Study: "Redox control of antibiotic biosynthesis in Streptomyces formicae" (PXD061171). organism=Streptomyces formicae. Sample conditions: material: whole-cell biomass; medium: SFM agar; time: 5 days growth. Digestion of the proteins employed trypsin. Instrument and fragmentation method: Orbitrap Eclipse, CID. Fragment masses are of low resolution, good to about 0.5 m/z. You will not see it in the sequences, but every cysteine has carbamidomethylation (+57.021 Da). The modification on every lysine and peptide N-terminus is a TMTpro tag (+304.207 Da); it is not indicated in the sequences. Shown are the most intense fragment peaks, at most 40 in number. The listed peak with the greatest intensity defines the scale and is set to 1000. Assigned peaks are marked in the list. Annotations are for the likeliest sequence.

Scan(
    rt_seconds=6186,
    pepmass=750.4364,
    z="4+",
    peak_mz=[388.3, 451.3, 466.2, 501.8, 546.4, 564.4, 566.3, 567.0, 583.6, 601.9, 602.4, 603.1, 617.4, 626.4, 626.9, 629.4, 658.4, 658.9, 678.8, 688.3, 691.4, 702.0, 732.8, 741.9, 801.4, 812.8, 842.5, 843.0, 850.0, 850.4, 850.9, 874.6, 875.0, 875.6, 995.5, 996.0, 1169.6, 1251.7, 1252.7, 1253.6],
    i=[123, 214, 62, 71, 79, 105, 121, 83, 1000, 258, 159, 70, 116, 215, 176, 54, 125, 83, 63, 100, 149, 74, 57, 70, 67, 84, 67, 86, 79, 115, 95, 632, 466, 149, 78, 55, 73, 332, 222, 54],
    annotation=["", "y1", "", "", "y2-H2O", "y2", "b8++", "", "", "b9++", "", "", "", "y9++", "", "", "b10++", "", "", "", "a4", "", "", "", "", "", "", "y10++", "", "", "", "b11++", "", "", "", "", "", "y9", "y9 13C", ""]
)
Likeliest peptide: EVADVIAEALKPGFDAEALK
Match confidence: tentative
Measured neutral mass: 2997.716 Da